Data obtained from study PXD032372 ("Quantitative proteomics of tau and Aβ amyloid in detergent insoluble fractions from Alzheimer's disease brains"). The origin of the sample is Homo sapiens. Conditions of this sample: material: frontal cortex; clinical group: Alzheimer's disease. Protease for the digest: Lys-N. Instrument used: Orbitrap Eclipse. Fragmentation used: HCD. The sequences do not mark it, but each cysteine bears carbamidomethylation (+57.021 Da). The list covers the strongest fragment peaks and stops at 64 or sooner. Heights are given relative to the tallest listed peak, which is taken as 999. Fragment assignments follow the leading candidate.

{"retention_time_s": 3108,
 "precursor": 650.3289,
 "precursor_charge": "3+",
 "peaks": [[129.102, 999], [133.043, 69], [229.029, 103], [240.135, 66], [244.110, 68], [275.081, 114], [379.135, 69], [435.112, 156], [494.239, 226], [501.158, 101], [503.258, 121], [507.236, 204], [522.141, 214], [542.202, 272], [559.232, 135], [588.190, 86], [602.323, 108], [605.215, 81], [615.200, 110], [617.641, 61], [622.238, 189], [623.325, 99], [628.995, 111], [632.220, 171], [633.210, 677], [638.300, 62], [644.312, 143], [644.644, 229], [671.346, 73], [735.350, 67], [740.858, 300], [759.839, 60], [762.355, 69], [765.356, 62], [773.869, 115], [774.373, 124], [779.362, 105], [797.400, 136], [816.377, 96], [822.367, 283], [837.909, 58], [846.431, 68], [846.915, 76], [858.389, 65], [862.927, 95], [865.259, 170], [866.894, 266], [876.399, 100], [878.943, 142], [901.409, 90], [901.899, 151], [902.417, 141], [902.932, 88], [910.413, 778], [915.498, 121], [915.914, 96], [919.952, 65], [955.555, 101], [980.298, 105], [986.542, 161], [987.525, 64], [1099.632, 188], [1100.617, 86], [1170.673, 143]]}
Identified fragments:
m/z 735.350: y_6
m/z 846.431: y_15^2
m/z 986.542: b_9
m/z 1099.632: b_10 +L
m/z 671.346: y_6-CH4SO
m/z 644.312: y_12-H2O^2
m/z 837.909: y_15-NH3^2
m/z 902.417: y_16-NH3^2
m/z 240.135: b_2-H2O
m/z 628.995: precursor-CH4SO^3
m/z 644.644: precursor-NH3^3
Suggested sequence: KEETRLATGLDGM[Oxidation]RIEN (prob. 0.90)
Modified residues: oxidation on M13; Monoisotopic mass: 1947.9684 Da; Error: -1.8 ppm; Explained intensity: 13%; Bonds covered: 4 of 16; Protein match: Opioid-binding protein/cell adhesion molecule (OPCML, Q14982); Position in protein: 258-274; Observed mass: 1947.965 Da; Residues the ladder does not order: K1-E2, E3-G9, G12-N17
Looks chimeric with: KRIDDGHRLCNDLMNCVQERA (4+), giving y_4 503.258, y_5 602.323, y_6 762.355, y_7 876.399